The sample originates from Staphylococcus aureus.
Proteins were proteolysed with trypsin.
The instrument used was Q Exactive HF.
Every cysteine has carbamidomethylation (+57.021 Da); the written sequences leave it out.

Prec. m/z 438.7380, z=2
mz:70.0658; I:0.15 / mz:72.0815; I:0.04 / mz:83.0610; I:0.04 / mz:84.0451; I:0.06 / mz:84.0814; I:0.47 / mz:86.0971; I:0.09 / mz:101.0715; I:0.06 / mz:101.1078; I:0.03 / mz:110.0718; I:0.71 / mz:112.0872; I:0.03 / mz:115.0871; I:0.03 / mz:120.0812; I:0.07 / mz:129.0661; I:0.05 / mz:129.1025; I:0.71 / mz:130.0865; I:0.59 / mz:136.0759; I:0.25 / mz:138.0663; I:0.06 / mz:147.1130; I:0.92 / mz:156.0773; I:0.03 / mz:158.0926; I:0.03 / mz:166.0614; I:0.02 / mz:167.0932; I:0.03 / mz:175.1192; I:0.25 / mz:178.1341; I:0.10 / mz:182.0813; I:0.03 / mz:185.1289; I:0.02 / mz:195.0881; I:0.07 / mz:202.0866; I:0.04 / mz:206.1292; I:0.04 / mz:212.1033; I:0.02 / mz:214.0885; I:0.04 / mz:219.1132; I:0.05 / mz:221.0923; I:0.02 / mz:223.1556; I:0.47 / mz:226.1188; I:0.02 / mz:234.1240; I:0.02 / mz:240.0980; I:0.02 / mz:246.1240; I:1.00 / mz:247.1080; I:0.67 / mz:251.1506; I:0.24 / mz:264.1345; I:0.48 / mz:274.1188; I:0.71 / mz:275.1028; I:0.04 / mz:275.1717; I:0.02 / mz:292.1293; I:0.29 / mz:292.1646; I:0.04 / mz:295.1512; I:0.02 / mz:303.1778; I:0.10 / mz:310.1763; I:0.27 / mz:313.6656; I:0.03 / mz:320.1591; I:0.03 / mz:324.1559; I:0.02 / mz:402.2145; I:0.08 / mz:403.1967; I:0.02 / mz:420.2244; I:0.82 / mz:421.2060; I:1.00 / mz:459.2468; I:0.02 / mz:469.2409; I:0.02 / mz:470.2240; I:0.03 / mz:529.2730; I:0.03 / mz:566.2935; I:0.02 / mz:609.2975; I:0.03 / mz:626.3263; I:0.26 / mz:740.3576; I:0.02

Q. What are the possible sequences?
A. {"HLPPEQR": "98%"}

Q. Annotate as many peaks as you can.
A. {"imm. P": 70.0658, "imm. E-H2O": 84.0451, "imm. L/I": 86.0971, "imm. Q": 101.0715, "imm. H": 110.0718, "imm. R-NH3": 112.0872, "y1-NH3": 158.0926, "y1": 175.1192, "a2": 223.1556, "b2": 251.1506, "y2": 303.1778, "y5^2": 313.6656, "y4": 529.2730, "y5-NH3": 609.2975, "y5": 626.3263}

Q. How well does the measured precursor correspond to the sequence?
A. Against the calculated m/z of 438.7380, the error is +0.1 ppm.

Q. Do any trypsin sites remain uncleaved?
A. None.

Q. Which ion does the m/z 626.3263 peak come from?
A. m/z: 626.3263 | Ion: y5 | Description: the last 5 residues (PPEQR), charge 1+